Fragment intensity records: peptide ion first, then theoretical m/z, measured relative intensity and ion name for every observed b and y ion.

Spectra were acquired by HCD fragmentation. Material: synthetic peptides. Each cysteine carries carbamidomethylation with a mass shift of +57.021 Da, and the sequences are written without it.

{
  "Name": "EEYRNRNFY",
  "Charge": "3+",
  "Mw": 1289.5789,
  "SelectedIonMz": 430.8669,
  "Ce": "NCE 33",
  "masses": [182.081,329.150,424.704,435.222,443.193,481.726,516.754,555.260,581.275,713.337],
  "heights": [94.04,6.06,18.07,60.60,6.79,19.71,100.00,8.09,47.19,11.00],
  "ann": ["y1","y2","b6²⁺","y6²⁺","y3","b7²⁺","y7²⁺","b8²⁺","y8²⁺","y5"]
}

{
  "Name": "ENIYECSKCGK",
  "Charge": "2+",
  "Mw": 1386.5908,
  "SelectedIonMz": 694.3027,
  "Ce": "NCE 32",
  "masses": [147.113,204.134,244.093,357.177,364.165,370.165,434.686,492.260,516.218,520.240,572.760,579.292,629.781,649.283,739.323,809.313,868.365,1024.440,1031.428,1144.513,1184.471,1241.493,1258.555],
  "heights": [5.02,11.11,100.00,25.71,28.34,2.41,3.52,11.03,21.72,2.33,16.48,18.13,7.21,1.98,40.16,0.62,50.24,0.60,74.80,12.90,0.99,1.07,0.61],
  "ann": ["y1","y2","b2","b3","y3","y6²⁺","y7²⁺","y4","y8²⁺","b4","y9²⁺","y5","y10²⁺","b5","y6","b6","y7","b8","y8","y9","b9","b10","y10"]
}

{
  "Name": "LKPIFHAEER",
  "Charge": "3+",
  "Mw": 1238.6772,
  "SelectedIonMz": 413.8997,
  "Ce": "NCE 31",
  "masses": [175.119,242.186,304.162,321.154,394.688,433.204,451.230,499.756,504.241,563.804,641.300,788.369,901.453,998.505],
  "heights": [17.21,8.99,17.52,30.08,45.26,5.51,18.16,100.00,36.30,6.99,43.41,72.36,12.96,1.76],
  "ann": ["y1","b2","y2","y5²⁺","y6²⁺","y3","y7²⁺","y8²⁺","y4","y9²⁺","y5","y6","y7","y8"]
}

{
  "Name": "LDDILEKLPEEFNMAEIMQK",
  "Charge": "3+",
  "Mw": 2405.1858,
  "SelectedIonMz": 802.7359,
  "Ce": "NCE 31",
  "masses": [147.113,229.118,275.171,344.145,406.212,457.229,519.296,519.297,570.313,583.819,648.339,648.340,699.356,719.376,733.836,790.378,827.451,850.416,854.426,918.947,940.535,964.459,975.489,1089.545,1111.527,1166.630,1240.570,1295.673,1369.613,1466.665,1579.750],
  "heights": [14.23,35.30,16.17,100.00,26.81,26.61,18.43,18.43,8.70,2.53,19.32,19.32,8.71,44.65,7.31,4.10,11.75,20.65,5.23,3.34,21.03,22.25,6.88,4.62,11.84,3.17,4.92,5.90,3.54,19.47,4.15],
  "ann": ["y1","b2","y2","b3","y3","b4","y4","b9²⁺","b5","b10²⁺","y5","b11²⁺","b6","y6","y12²⁺","y13²⁺","b7","y7","y14²⁺","y15²⁺","b8","y8","y16²⁺","y18²⁺","y9","b10","y10","b11","y11","y12","y13"]
}

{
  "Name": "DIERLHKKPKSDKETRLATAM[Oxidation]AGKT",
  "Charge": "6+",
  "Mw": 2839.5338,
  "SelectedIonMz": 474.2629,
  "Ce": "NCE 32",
  "masses": [120.066,188.613,229.118,248.160,257.635,262.131,297.649,305.182,376.219,382.706,415.919,444.930,446.754,483.272,510.801,514.262,523.254,525.970,559.327,568.985,623.375,627.346,650.354,666.891,692.396,716.075,724.404,749.757,764.405,773.436,892.500,1020.595],
  "heights": [33.74,6.73,13.35,23.52,1.95,23.58,2.07,46.56,100.00,8.07,16.67,19.95,41.89,25.46,36.50,11.13,12.78,19.49,6.75,17.85,9.77,10.40,7.18,3.33,3.78,23.62,12.52,43.65,18.80,15.28,8.31,6.20],
  "ann": ["y1","y4²⁺","b2","y2","b4²⁺","y5²⁺","y6²⁺","y3","y4","b6²⁺","b10³⁺","b11³⁺","b7²⁺","b12³⁺","b8²⁺","b4","y5","b13³⁺","b9²⁺","b14³⁺","b10²⁺","b5","y18³⁺","b11²⁺","b17³⁺","b18³⁺","b12²⁺","b19³⁺","b6","b20³⁺","b7","b8"]
}

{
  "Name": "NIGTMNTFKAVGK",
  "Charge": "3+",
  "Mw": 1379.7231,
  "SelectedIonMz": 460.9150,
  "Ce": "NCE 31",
  "masses": [147.113,204.134,228.134,251.671,285.156,303.203,325.205,374.240,375.729,386.203,432.751,498.271,502.335,548.795,577.305,617.816,633.847,649.403,750.451,864.494,995.534,1007.498],
  "heights": [29.76,59.13,34.94,2.31,2.71,15.15,1.99,31.88,3.26,1.53,27.76,45.58,23.89,15.95,100.00,1.80,6.68,28.61,32.37,40.70,13.23,2.92],
  "ann": ["y1","y2","b2","y5²⁺","b3","y3","y6²⁺","y4","y7²⁺","b4","y8²⁺","y9²⁺","y5","y10²⁺","y11²⁺","b12²⁺","y12²⁺","y6","y7","y8","y9","b9"]
}

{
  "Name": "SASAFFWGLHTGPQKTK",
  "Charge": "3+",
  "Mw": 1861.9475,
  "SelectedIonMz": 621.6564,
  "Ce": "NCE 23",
  "masses": [147.113,159.076,246.108,317.146,464.214,533.804,603.291,626.844,700.378,773.912,808.404,809.430,852.946,888.465],
  "heights": [4.80,26.64,6.73,4.80,3.74,6.59,7.50,18.47,32.54,52.34,1.84,26.37,100.00,4.17],
  "ann": ["y1","b2","b3","b4","b5","y10²⁺","b11²⁺","y11²⁺","y12²⁺","y13²⁺","b15²⁺","y14²⁺","y15²⁺","y16²⁺"]
}

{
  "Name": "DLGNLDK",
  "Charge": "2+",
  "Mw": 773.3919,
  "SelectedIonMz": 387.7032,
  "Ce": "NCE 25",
  "masses": [147.113,229.118,262.140,273.648,286.140,330.190,375.224,400.183,489.267,513.267,546.288,659.372],
  "heights": [4.22,11.76,8.87,0.17,0.76,3.14,5.00,3.34,4.57,0.30,100.00,1.63],
  "ann": ["y1","b2","y2","y5²⁺","b3","y6²⁺","y3","b4","y4","b5","y5","y6"]
}

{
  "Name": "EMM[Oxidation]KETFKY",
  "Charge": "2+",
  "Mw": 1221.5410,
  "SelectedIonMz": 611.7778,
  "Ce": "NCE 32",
  "masses": [182.081,261.090,310.176,408.126,408.219,457.245,481.736,521.241,536.221,547.256,558.292,665.263,687.335,766.311,815.430,913.379,962.465],
  "heights": [53.76,21.77,100.00,13.94,4.15,17.38,20.20,32.62,5.04,24.46,25.88,15.01,30.08,24.45,49.29,24.99,37.57],
  "ann": ["y1","b2","y2","b3","y6²⁺","y3","y7²⁺","b8²⁺","b4","y8²⁺","y4","b5","y5","b6","y6","b7","y7"]
}

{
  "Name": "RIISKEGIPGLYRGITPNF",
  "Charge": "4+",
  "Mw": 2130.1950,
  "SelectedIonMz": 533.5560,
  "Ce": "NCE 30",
  "masses": [166.086,200.139,270.192,280.129,299.705,364.227,377.182,383.277,392.737,449.279,470.309,478.230,495.296,497.806,514.303,526.317,551.998,569.306,582.859,585.681,591.314,598.404,618.032,656.046,727.446,770.952,784.468,804.436,827.494,878.017,897.552],
  "heights": [64.65,0.81,2.46,4.11,1.24,6.35,11.08,13.98,6.52,30.47,9.35,1.05,1.30,4.51,4.94,6.58,22.64,4.61,2.42,100.00,2.10,7.73,2.06,18.40,4.17,1.31,4.74,1.13,5.59,9.58,27.71],
  "ann": ["y1","b5³⁺","b2","y2","b5²⁺","b6²⁺","y3","b3","b7²⁺","b8²⁺","b4","y4","b13³⁺","b9²⁺","b14³⁺","b10²⁺","b15³⁺","y10²⁺","b11²⁺","b16³⁺","y5","b5","b17³⁺","b18³⁺","b6","b14²⁺","b7","y7","b15²⁺","b16²⁺","b8"]
}

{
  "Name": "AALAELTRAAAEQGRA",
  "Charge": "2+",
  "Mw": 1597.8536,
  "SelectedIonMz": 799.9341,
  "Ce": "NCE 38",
  "masses": [143.081,256.166,327.203,456.245,572.315,631.316,636.836,702.353,728.897,755.410,764.416,773.390,826.478],
  "heights": [25.10,85.11,20.54,27.59,38.04,21.04,7.50,21.19,26.59,7.61,100.00,44.73,15.32],
  "ann": ["b2","b3","b4","b5","y11²⁺","y6","y12²⁺","y7","y14²⁺","b15²⁺","y15²⁺","y8","b8"]
}

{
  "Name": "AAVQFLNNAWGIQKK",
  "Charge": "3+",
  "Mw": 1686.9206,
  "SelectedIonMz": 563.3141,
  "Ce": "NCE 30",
  "masses": [143.081,147.113,242.150,275.208,287.190,370.208,380.229,403.266,415.748,472.769,516.350,517.277,529.791,573.372,586.333,659.867,723.896,759.451,773.430,808.949,830.488,858.447,929.484,944.531,1058.574,1171.658,1318.727],
  "heights": [27.93,6.31,14.29,6.98,0.76,3.99,3.32,7.80,1.02,2.67,3.38,1.27,20.03,26.90,32.32,100.00,53.52,29.30,32.03,7.03,11.39,1.55,1.20,8.79,18.10,9.66,4.96],
  "ann": ["b2","y1","b3","y2","y5²⁺","b4","y6²⁺","y3","y7²⁺","y8²⁺","y4","b5","y9²⁺","y5","y10²⁺","y11²⁺","y12²⁺","y6","y13²⁺","y14²⁺","y7","b8","b9","y8","y9","y10","y11"]
}

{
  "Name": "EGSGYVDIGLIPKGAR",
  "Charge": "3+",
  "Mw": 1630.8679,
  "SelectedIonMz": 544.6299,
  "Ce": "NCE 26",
  "masses": [175.119,187.071,264.666,274.103,303.178,321.208,331.125,377.750,406.261,431.272,462.803,494.188,520.317,528.325,569.851,593.257,641.409,651.382,679.893,708.284,723.409,751.920,754.493,811.515,924.599,991.473,1039.626],
  "heights": [0.39,2.49,5.54,1.27,1.47,2.60,0.38,0.95,16.59,0.51,21.00,1.15,67.68,30.27,100.00,0.55,8.06,18.97,14.66,0.25,7.14,4.04,2.69,11.67,1.91,0.27,2.44],
  "ann": ["y1","b2","y5²⁺","b3","y3","y6²⁺","b4","y7²⁺","y8²⁺","y4","y9²⁺","b5","y10²⁺","y5","y11²⁺","b6","y6","y12²⁺","y13²⁺","b7","y14²⁺","y15²⁺","y7","y8","y9","b10","y10"]
}